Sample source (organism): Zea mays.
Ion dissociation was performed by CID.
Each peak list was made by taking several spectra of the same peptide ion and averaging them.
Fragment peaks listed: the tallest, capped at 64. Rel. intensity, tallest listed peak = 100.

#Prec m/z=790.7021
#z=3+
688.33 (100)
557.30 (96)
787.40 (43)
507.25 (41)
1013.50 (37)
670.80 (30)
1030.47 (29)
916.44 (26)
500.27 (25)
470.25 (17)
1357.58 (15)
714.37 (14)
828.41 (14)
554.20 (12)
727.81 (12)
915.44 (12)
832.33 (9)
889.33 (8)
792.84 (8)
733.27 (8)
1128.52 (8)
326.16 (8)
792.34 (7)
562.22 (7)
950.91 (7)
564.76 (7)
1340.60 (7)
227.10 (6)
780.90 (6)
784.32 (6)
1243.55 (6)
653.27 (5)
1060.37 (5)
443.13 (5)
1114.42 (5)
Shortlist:
  VVVGDPFNSDPDDPEVMGPEVR | very strong
Modifications: none | Formula: C102H156N26O37S | Monoisotopic mass: 2369.0845 Da | Explained intensity: 87% | Backbone bonds with an ion: 13 of 21
Ions assigned: 227.10 -> int(PE), 326.16 -> int(PEV), 443.13 -> int(DPDD), 470.25 -> b5, 500.27 -> y4, 507.25 -> y9²⁺, 554.20 -> int(PDDPE), 557.30 -> y5, 564.76 -> y10²⁺, 653.27 -> int(PDDPEV), 670.80 -> y12²⁺, 688.33 -> y6, 714.37 -> b7, 787.40 -> y7, 828.41 -> b8, 915.44 -> b9, 916.44 -> y8, 950.91 -> y17²⁺, 1013.50 -> y9, 1030.47 -> b10, 1128.52 -> y10, 1243.55 -> y11, 1340.60 -> y12, 1357.58 -> b13